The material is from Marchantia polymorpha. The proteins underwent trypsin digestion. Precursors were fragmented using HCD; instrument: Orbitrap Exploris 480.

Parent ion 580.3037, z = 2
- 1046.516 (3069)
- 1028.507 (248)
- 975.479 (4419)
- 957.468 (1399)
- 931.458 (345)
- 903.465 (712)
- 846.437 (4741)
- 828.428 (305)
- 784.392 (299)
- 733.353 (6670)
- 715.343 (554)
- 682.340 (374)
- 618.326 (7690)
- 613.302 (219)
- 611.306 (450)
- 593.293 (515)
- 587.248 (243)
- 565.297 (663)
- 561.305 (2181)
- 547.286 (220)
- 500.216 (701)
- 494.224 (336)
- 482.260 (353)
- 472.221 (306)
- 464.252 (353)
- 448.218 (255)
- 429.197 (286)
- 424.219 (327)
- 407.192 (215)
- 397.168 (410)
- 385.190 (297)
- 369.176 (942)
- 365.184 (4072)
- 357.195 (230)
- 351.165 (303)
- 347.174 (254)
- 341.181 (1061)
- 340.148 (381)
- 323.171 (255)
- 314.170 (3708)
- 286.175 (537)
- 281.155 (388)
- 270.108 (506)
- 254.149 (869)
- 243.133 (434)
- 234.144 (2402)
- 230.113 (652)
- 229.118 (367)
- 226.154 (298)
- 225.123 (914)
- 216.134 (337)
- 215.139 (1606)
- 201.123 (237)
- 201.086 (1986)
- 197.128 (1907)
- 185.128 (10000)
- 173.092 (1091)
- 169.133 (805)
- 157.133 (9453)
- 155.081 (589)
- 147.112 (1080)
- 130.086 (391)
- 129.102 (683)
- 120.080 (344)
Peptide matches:
* LAELDGPVMSK, probability 0.99
Cleavage: one end was not made by the enzyme | Order not shown by the fragments: none
Matched peaks: 147.112 y1 +K; 234.144 y2 +S; 365.184 y3 +M; 464.252 y4 +V; 561.305 y5 +P; 281.155 y5^2; 618.326 y6 +G; 733.353 y7 +D; 846.437 y8 +L; 975.479 y9 +E; 1046.516 y10 +A; 185.128 b2 +LA; 314.170 b3 +E; 129.102 y1-H2O; 130.086 y1-NH3; 216.134 y2-H2O; 347.174 y3-H2O; 715.343 y7-H2O; 828.428 y8-H2O; 957.468 y9-H2O; 1028.507 y10-H2O; 157.133 a2; 286.175 a3; 155.081 internal-GP; 169.133 internal-PV-CO; 173.092 internal-AE-CO; 197.128 internal-PV; 201.086 internal-AE; 201.123 internal-LD-CO; 215.139 internal-EL-CO; 225.123 internal-EL-H2O; 229.118 internal-LD; 243.133 internal-EL; 254.149 internal-GPV; 270.108 internal-DGP; 369.176 internal-DGPV; 385.190 internal-GPVM; 429.197 internal-AELD